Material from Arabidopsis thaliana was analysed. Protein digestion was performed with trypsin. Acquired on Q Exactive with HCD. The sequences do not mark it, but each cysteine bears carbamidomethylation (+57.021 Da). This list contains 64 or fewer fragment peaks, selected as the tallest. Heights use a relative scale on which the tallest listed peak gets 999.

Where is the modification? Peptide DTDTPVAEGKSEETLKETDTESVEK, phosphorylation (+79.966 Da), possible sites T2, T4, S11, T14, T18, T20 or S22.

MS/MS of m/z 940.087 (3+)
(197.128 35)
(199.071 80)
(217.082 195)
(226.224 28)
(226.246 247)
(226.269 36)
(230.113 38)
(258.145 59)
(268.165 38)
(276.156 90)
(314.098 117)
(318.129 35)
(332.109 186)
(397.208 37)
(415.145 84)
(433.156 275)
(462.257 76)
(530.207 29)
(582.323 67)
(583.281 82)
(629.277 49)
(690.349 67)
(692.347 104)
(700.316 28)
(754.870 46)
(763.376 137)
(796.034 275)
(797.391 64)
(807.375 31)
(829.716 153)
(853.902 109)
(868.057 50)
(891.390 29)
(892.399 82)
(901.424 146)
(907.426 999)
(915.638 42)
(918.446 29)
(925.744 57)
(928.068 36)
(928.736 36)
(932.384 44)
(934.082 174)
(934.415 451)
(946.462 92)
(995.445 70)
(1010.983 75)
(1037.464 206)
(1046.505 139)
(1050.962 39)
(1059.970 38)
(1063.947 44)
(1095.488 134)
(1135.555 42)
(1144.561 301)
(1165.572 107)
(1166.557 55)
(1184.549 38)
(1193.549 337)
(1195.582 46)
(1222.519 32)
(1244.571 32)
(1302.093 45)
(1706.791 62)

A modification at S11 accounts for y12++ at 690.349 and y13++ at 754.870, whereas one at T14 does not. What is seen for b4+ at 433.156, y19++ at 1095.488 and y21++ at 1193.549 fits S11 and does not fit T4. The ions y10++ at 583.281, y12++ at 690.349 and y9+ at 1037.464 fit S11 and not T18. The modification sits at S11, so the peptide is DTDTPVAEGKS[+79.9663]EETLKETDTESVEK.

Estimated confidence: high
What each peak is: int. PV = 197.128 | b2-H2O+ = 199.071 | b2+ = 217.082 | y2-H2O+ = 258.145 | int. PVA = 268.165 | y2+ = 276.156 | b3-H2O+ = 314.098 | int. TDT = 318.129 | b3+ = 332.109 | int. PVAE = 397.208 | b4-H2O+ = 415.145 | b4+ = 433.156 | y4+ = 462.257 | b5+ = 530.207 | int. PVAEGK = 582.323 | y10++ = 583.281 | b6+ = 629.277 | y12++ = 690.349 | y6+ = 692.347 | b7+ = 700.316 | y13++ = 754.870 | y7+ = 807.375 | y22+++ = 829.716 | y15-H3PO4++ = 853.902 | y23+++ = 868.057 | b16++ = 891.390 | prec-H3PO4+++ = 907.426 | prec-H2O+++ = 934.082 | prec-NH3+++ = 934.415 | y17-H3PO4++ = 946.462 | y17++ = 995.445 | y18-H3PO4++ = 1010.983 | y9+ = 1037.464 | y19-H3PO4++ = 1046.505 | y18-H2O++ = 1050.962 | y18++ = 1059.970 | b19++ = 1063.947 | y19++ = 1095.488 | y21-H3PO4++ = 1144.561 | y21-H2O++ = 1184.549 | y21++ = 1193.549 | b22++ = 1222.519 | y15-H3PO4+ = 1706.791